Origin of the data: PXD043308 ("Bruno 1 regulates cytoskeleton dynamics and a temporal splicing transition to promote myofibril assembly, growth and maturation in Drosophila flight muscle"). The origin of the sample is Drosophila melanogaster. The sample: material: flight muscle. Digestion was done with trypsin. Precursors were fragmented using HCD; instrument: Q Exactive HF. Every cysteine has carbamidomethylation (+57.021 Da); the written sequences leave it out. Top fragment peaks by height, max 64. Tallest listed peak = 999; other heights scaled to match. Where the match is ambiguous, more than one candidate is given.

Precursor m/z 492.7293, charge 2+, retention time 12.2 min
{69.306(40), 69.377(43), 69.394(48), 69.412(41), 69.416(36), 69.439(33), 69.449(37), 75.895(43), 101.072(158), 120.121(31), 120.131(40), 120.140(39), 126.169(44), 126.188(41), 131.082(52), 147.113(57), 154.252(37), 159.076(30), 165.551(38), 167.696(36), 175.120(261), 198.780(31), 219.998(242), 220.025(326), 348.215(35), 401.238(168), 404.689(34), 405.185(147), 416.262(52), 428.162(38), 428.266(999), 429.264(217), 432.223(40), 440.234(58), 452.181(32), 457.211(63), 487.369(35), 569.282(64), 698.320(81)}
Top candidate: ASQEEQHR
Reliability: 0.99
Also possible: -
Modified residues: none
Precursor mass error: +2.0 ppm
Matched intensity: 25%
Bond coverage: 6 of 7
Species: Drosophila melanogaster
Measured neutral mass: 983.444 Da
Order taken from the database: Q6-H7
Peak annotations: {"immonium Q": 101.07, "a2": 131.08, "b2": 159.08, "y1": 175.12, "y6-H2O^2": 404.69, "y6-NH3^2": 405.19, "y3": 440.23, "y7^2": 457.21, "y4": 569.28, "y5": 698.32}